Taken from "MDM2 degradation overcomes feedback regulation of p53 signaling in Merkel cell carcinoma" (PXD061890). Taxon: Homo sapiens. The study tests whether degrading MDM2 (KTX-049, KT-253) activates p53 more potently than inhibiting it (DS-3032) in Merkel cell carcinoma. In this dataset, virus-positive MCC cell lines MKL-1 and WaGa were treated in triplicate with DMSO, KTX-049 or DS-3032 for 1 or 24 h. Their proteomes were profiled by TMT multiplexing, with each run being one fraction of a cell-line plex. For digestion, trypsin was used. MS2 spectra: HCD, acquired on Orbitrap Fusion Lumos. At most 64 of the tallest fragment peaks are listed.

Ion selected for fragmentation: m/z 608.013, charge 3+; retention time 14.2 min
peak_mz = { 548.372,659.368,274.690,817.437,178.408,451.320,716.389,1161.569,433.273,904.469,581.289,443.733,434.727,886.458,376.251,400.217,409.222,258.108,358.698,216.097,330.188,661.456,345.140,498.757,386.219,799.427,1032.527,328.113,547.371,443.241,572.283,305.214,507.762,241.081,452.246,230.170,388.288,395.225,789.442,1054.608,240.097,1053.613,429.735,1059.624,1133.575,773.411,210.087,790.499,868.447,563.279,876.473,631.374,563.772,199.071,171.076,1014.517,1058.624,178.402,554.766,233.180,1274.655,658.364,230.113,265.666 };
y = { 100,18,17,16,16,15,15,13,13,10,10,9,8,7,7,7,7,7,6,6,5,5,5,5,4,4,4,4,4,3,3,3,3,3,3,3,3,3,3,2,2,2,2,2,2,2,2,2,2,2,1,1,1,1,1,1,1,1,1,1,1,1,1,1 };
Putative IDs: {"[+304.2071]-AGPEGTSQEIPK[+304.2071]": "very high, 99%"}
Modified residues: a TMTpro tag on the N-terminus and a TMTpro tag on K12
Formula: C67[13C]14H134N16[15N]4O26
Theoretical neutral mass: 1821.0129 Da
Share of listed intensity explained: 68%
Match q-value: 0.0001
Protein match: Ribonucleases P/MRP protein subunit POP1 (POP1, Q99575)
Location: 89-100
Measured neutral mass: 1821.017 Da
Residues the ladder does not order: P3-E4
Identified fragments:
216.097	int(SQ)
230.113	int(QE-CO)
240.097	int(QE-H2O)
258.108	int(QE)
274.690	y2(2+)
305.214	whole tag
345.140	int(SQE)
376.251	b1
433.273	b2
451.320	y1
548.372	y2
631.374	a4
659.368	b4
661.456	y3
716.389	b5
789.442	a6
790.499	y4
799.427	b6-H2O
817.437	b6
876.473	a7
886.458	b7-H2O
904.469	b7
1014.517	b8-H2O
1032.527	b8
1133.575	a9
1161.569	b9
1274.655	b10